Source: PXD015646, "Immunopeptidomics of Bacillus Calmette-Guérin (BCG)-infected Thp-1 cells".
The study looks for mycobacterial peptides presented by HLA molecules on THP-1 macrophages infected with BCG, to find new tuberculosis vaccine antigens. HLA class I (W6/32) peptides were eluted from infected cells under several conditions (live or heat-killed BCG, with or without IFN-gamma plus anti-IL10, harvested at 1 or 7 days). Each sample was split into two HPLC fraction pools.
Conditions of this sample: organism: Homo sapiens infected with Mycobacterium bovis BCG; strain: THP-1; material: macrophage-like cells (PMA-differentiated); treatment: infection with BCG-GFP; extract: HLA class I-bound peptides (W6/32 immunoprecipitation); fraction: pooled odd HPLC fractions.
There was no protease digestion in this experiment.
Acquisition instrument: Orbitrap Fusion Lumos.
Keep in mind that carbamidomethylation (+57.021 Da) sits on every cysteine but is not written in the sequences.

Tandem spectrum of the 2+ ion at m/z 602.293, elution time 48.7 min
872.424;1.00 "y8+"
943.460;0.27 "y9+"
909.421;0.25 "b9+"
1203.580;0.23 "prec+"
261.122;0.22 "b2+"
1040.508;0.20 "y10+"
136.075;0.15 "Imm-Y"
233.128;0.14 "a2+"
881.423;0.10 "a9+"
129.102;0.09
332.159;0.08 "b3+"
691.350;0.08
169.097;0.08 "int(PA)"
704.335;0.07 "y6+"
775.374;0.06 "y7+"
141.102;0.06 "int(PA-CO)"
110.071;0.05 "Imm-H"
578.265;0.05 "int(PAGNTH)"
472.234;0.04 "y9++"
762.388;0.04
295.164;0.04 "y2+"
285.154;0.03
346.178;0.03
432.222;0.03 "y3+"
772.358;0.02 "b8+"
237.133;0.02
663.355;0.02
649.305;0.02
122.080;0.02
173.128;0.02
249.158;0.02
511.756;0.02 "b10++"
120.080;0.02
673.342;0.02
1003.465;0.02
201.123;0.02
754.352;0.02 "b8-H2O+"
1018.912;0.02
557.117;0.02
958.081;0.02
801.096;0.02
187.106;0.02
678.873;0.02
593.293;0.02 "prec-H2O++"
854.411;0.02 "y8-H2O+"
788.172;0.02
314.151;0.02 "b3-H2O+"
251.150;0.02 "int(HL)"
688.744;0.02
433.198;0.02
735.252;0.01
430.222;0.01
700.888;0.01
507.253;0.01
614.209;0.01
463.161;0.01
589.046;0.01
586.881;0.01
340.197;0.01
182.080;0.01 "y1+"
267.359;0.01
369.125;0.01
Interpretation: YPAPAGNTHLY
Confidence: 0.99
PTMs: none
Elemental formula: C56H78N14O16
Matched intensity: 81%
Backbone bonds with an ion: 8 of 10
From protein: Ciliogenesis and planar polarity effector 1 (CPLANE1, Q9H799)
Protein positions: 2188-2198